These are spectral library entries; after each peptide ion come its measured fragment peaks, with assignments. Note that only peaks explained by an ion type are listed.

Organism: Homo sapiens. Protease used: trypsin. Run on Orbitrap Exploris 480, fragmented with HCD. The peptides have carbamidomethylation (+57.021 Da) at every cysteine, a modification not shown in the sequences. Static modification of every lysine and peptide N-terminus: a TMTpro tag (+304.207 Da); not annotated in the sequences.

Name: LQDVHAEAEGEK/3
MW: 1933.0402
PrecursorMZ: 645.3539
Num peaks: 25
110.071 100 imm H
181.108 4 internal HA-CO
201.087 4 internal AE
209.103 8 internal HA
237.134 7 internal VH
305.214 15 tag ion
308.171 3 internal VHA
390.303 6 a1
418.298 14 b1
449.259 22 b5++
451.320 30 y1
484.777 9 b6++
546.358 6 b2
549.299 9 b7++
580.362 3 y2
584.818 3 b8++
637.383 15 y3
661.384 69 b3
732.459 6 a4
760.452 50 b4
766.427 7 y4
837.463 9 y5
897.512 3 b5
966.507 8 y6
1037.544 8 y7
Chance of being right: 0.99

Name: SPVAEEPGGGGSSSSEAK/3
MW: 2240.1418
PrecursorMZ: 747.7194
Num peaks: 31
155.081 24 internal PG
173.092 7 internal AE-CO
197.128 7 internal PV
201.087 24 internal AE
212.103 20 internal PGG
217.082 6 internal SE
259.092 8 internal EE
269.124 21 internal PGGG
305.214 33 tag ion
326.145 16 internal PGGGG
364.251 7 a1
392.246 100 b1
413.177 11 internal PGGGGS
451.319 76 y1
522.356 76 y2
548.285 8 y9-H2O++
560.372 23 a3
588.367 86 b3
633.389 6 y3-H2O
651.399 32 y3
659.404 66 b4
662.835 21 y12++
663.336 27 y12++ M+1
738.430 38 y4
760.451 10 a5
788.446 71 b5
825.462 29 y5
889.493 16 a6
912.494 20 y6
917.488 98 b6
999.528 8 y7
Chance of being right: 0.99

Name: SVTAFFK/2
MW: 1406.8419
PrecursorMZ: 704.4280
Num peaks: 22
120.081 30 imm F
305.214 59 tag ion
364.251 15 a1
392.246 100 b1
451.320 100 y1
463.319 24 a2
473.303 11 b2-H2O
491.314 43 b2
564.367 13 a3
574.352 21 b3-H2O
592.362 88 b3
598.388 52 y2
635.404 19 a4
645.387 13 b4-H2O
663.399 79 b4
745.456 48 y3
782.473 27 a5
810.467 65 b5
816.494 28 y4
917.540 27 y5
929.544 12 a6
957.537 21 b6
Chance of being right: 0.99